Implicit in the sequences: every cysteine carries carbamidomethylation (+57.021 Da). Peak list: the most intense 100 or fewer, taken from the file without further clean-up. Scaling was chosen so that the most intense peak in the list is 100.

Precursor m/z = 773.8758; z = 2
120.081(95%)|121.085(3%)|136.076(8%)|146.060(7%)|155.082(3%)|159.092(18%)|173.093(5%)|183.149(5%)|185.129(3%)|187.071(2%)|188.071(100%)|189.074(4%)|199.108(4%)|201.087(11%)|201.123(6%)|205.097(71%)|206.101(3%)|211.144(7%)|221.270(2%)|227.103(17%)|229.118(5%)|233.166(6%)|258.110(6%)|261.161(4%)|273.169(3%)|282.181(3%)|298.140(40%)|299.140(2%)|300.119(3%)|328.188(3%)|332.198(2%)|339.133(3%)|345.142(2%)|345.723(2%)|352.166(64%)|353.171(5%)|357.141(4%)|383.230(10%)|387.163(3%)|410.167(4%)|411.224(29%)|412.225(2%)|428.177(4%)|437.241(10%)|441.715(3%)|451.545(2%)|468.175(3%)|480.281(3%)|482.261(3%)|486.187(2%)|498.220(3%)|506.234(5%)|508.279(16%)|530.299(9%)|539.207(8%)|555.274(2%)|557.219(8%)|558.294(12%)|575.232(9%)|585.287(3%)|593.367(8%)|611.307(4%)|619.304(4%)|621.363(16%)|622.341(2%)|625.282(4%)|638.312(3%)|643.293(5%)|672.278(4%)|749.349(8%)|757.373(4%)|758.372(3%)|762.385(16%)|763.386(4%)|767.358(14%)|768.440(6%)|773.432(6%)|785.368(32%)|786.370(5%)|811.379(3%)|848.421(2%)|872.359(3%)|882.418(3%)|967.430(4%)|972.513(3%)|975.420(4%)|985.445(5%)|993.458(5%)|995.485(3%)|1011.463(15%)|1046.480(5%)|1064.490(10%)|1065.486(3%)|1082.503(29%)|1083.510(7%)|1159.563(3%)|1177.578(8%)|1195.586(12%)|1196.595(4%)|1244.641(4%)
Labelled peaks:
imm(F)	120.08
imm(F) 13C	121.09
imm(W)	159.09
a2	173.09
internal PL-CO	183.15
internal AL	185.13
internal EG	187.07
internal EP-CO	199.11
b2	201.09
y1	205.10
y1 13C	206.10
internal PL	211.14
internal EP	227.10
internal LF-CO	233.17
b3	258.11
internal LF	261.16
internal PEA	298.14
internal PEA 13C	299.14
internal ALF	332.20
b4	345.14
y2	352.17
y2 13C	353.17
internal LPEA	411.22
internal LPEA 13C	412.23
b5-H2O	428.18
internal EPLP	437.24
internal PLPEA	508.28
b6-H2O	557.22
internal PEALF	558.29
b6	575.23
internal PLPEAL	621.36
b7	672.28
a8	757.37
a8 13C	758.37
y6	762.39
y6 13C	763.39
b8-H2O	767.36
b8	785.37
b8 13C	786.37
b9	882.42
y8	972.51
b10-H2O	993.46
b10	1011.46
b11-H2O	1064.49
b11-H2O 13C	1065.49
b11	1082.50
b11 13C	1083.51
b12-H2O	1177.58
b12	1195.59
b12 13C	1196.60
Putative peptide: AEGSTEPLPEALFW - 99%
Molecular formula: C72H103N15O23; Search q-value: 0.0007; Protein: Citrate synthase, mitochondrial (CIT1, P00890); Residues: 120-133; Species: Saccharomyces cerevisiae; Precursor neutral mass: 1545.737 Da; Specificity: one end was not made by the enzyme

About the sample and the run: Sample source (organism): Saccharomyces cerevisiae. The study asks how glucose availability, via the Ras-cAMP-PKA pathway, regulates histone H3K4 trimethylation through phosphorylation of the demethylase Jhd2 by the PKA subunit Tpk2. Affinity purification-mass spectrometry of tagged Jhd2 and Tpk2 from yeast was used to find interacting proteins and to map Jhd2 phosphorylation sites (S321, S340). Yeast grown in YPD to OD600 1.0; bead-beater lysis; anti-FLAG or IgG bead pull-down of tagged bait; on-bead reduction, alkylation, trypsin digestion; C18 desalting; nanoLC (PepMap C18, 70 min gradient) on Q Exactive HF, DDA; Proteome Discoverer search with phosphosites. Sample conditions: material: affinity-purified protein complexes from cell lysate; medium: YPD rich medium; time: grown to OD600 1.0; extract: anti-FLAG or IgG bead affinity purification, on-bead trypsin digest. The sample was digested using trypsin. Fragmentation: HCD; instrument: Q Exactive HF.